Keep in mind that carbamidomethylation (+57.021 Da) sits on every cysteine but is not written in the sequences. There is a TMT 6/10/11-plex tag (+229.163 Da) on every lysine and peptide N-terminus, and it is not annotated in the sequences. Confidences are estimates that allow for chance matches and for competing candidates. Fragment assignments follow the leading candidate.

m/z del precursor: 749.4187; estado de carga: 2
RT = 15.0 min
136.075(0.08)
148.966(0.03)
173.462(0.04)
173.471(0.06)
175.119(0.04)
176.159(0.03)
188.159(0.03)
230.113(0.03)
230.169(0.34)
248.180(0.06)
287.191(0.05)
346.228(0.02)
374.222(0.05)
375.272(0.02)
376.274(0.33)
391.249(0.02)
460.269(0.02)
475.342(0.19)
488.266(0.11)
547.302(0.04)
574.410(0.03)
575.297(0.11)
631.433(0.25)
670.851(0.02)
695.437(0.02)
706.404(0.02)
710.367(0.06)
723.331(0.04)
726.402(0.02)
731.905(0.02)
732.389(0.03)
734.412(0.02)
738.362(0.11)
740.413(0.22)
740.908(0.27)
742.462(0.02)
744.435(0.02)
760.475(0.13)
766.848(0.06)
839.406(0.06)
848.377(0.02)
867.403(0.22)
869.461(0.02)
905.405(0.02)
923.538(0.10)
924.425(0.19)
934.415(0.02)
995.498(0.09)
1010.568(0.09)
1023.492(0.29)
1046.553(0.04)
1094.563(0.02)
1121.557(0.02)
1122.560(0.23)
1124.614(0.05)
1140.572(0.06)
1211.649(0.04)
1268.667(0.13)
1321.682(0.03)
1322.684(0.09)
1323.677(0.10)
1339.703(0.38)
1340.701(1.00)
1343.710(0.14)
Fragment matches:
mz,ion
376.274,y1 +K
475.342,y2 +V
574.410,y3 +V
631.433,y4 +G
760.475,y5 +E
923.538,y6 +Y
1010.568,y7 +S
1124.614,y8 +N
1211.649,y9 +S
287.191,b1 +G
374.222,b2 +S
488.266,b3 +N
575.297,b4 +S
738.362,b5 +Y
867.403,b6 +E
924.425,b7 +G
1023.492,b8 +V
1122.560,b9 +V
742.462,y5-H2O
346.228,a2
460.269,a3
547.302,a4
710.367,a5
839.406,a6
995.498,a8
1094.563,a9
740.413,precursor-H2O^2+
740.908,precursor-NH3^2+
136.075,imm. Y
230.169,cleaved tag
Possible peptides:
  GSNSYEGVVK	99%
Mods: only the fixed ones | Elemental formula: C60[13C]8H110N14[15N]2O21 | Error: -0.8 ppm | Share of listed intensity explained: 59% | Cleavages seen: 9 of 9 | Protein match: NADP-dependent oxidoreductase domain-containing protein (CTHT_0042070, G0SAF3) | Residues: 85-94 | Species: Chaetomium thermophilum | Precursor neutral mass: 1496.823 Da | Residues the ladder does not order: none

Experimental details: The sample material stems from Thermochaetoides thermophila. Recorded for this sample: strain: CGMCC 3.17990; material: mycelium; medium: CCM medium; time: 3 days growth; temperature: 30, 50 and 55 °C mixed in one TMT set; fraction: 17. Enzyme used for proteolysis: trypsin. Fragmentation: HCD; instrument: Q Exactive Plus.